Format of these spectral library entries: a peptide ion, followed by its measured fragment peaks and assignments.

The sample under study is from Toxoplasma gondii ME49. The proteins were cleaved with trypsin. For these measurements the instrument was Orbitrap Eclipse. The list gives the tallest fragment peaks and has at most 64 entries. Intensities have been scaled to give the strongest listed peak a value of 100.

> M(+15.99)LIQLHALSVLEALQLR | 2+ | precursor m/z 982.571
(108.540 2.7)|(110.071 7.1) <imm. H>|(111.715 2.7)|(121.000 2.9)|(125.482 3.2)|(136.075 8.4)
(142.515 3.4)|(156.775 3.6)|(175.119 10.9) <y1>|(181.496 18.8)|(199.180 4.6)|(233.132 10.2) <a2>
(242.150 9.0) <int IQ>|(261.127 13.6) <b2>|(281.010 3.9)|(322.189 5.4) <int LHA>|(353.175 4.3)|(374.212 26.4) <b3>
(427.221 4.2)|(438.274 8.6) <b4-CH4SO>|(502.269 20.2) <b4>|(528.289 11.7)|(551.350 6.4)|(600.382 8.7) <y5>
(615.348 10.2) <b5>|(666.388 6.5) <y12-H2O++>|(675.400 12.4) <y12++>|(688.427 5.2)|(712.376 30.6)|(729.427 6.9) <y6>
(752.415 11.4) <b6>|(759.450 10.6) <b7-CH4SO>|(786.969 7.2) <y14-H2O++>|(795.450 5.7)|(795.973 10.1) <y14++>|(823.451 8.8) <b7>
(842.508 14.2) <y7>|(852.518 16.8) <y15++>|(883.439 10.1)|(936.549 13.9)|(941.580 12.5) <y8>|(950.578 78.3) <precursor-CH4SO++>
(973.571 10.4) <precursor-H2O++>|(974.061 8.5) <precursor-NH3++>|(997.542 4.9)|(1003.501 7.9)|(1028.612 45.9) <y9>|(1069.510 6.8)
(1097.076 5.8)|(1104.624 8.1) <b10-H2O>|(1141.699 59.8) <y10>|(1210.668 11.6)|(1212.739 86.0) <y11>|(1271.549 8.3)
(1349.798 100.0) <y12>|(1434.618 5.4)|(1462.880 33.8) <y13>|(1573.915 6.7) <y14-NH3>|(1590.939 28.6) <y14>|(1704.020 5.3) <y15>
How sure: 99%

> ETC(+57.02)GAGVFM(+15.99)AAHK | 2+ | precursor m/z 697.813
(110.070 8.5) <imm. H>|(129.102 10.2) <y1-H2O>|(133.042 34.0) <imm. C(cam)>|(140.070 8.0)|(147.112 11.1) <y1>|(185.092 8.6)
(195.076 6.8)|(203.102 11.8) <a2>|(213.087 14.5) <b2-H2O>|(218.059 13.2)|(231.098 6.4) <b2>|(264.098 7.6)
(266.161 12.0) <y2-H2O>|(282.108 7.2)|(284.171 25.1) <y2>|(289.096 17.4) <int C(+57.02)GA>|(329.091 8.8)|(339.130 28.8)
(346.120 6.7) <int C(+57.02)GAG>|(355.107 16.1)|(355.208 12.6) <y3>|(373.117 24.8) <b3-H2O>|(426.246 12.1) <y4>|(430.139 37.5) <b4-H2O>
(448.257 5.9)|(501.175 20.2) <b5-H2O>|(503.251 6.0)|(509.283 6.2) <y5-CH4SO>|(551.271 13.9)|(558.198 18.3) <b6-H2O>
(573.285 9.5) <y5>|(574.271 14.3)|(582.766 7.6) <y11++>|(583.270 51.3)|(633.790 11.3)|(634.333 8.2)
(648.305 8.6)|(656.354 17.0) <y6-CH4SO>|(657.331 18.6)|(658.270 6.6)|(666.321 11.7)|(680.302 17.4)
(689.310 40.8)|(703.339 7.4)|(720.350 41.2) <y6>|(721.353 46.4)|(731.333 6.4)|(756.424 6.1)
(812.441 25.5) <y8-CH4SO>|(813.443 40.8)|(819.419 11.9) <y7>|(820.419 15.4)|(859.417 9.6) <y8-NH3>|(876.439 44.5) <y8>
(877.443 100.0)|(884.483 16.0)|(940.495 10.2) <y10-CH4SO>|(941.502 37.1)|(947.471 11.2) <y9>|(948.479 26.8)
(1004.499 27.9) <y10>|(1005.501 68.4)|(1101.532 9.7)|(1165.532 22.2)
How sure: 99%

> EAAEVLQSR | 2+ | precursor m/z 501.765
(84.044 9.9) <imm. E-H2O>|(84.081 3.2)|(86.096 9.2) <imm. L/I>|(101.071 4.7) <imm. Q>|(102.055 27.3) <a1>|(110.071 5.3)
(115.087 2.5) <int AA-CO>|(120.081 3.1)|(129.066 5.0)|(129.102 5.3)|(143.082 3.8) <int AA>|(147.076 3.0)
(147.112 2.7)|(155.082 16.1)|(173.092 38.5) <a2>|(173.129 2.6)|(175.119 14.3) <y1>|(183.077 16.0) <b2-H2O>
(183.113 3.1)|(201.087 66.5) <b2>|(201.122 3.4) <int EV-CO>|(213.161 2.1) <int VL>|(221.129 3.7)|(226.119 13.5)
(229.119 2.0) <int EV>|(240.097 3.4)|(242.150 4.5) <int LQ>|(244.166 2.9)|(245.124 2.2) <y2-NH3>|(252.150 3.0) <y4++>
(254.114 13.5) <b3-H2O>|(254.146 2.7)|(256.130 2.4)|(262.151 19.1) <y2>|(272.125 9.9) <b3>|(300.156 8.7) <int AEV>
(341.219 13.5) <int VLQ>|(355.164 4.5)|(356.153 2.2)|(372.200 3.0) <y3-H2O>|(373.182 6.3) <y3-NH3>|(383.157 28.7) <b4-H2O>
(390.211 41.6) <y3>|(401.166 6.1) <b4>|(436.220 4.2)|(441.256 2.0)|(454.232 3.6)|(464.214 2.6)
(482.226 7.7) <b5-H2O>|(486.268 4.7) <y4-NH3>|(585.338 3.7) <y5-NH3>|(602.363 100.0) <y5>|(617.365 2.9)|(713.396 16.9) <y6-H2O>
(728.394 2.0)|(729.362 5.7)|(731.405 56.0) <y6>|(745.429 2.2)|(753.337 2.2)|(754.340 3.8)
(784.435 3.8) <y7-H2O>|(802.442 71.5) <y7>|(828.420 3.0)|(873.476 6.3) <y8>
How sure: 99%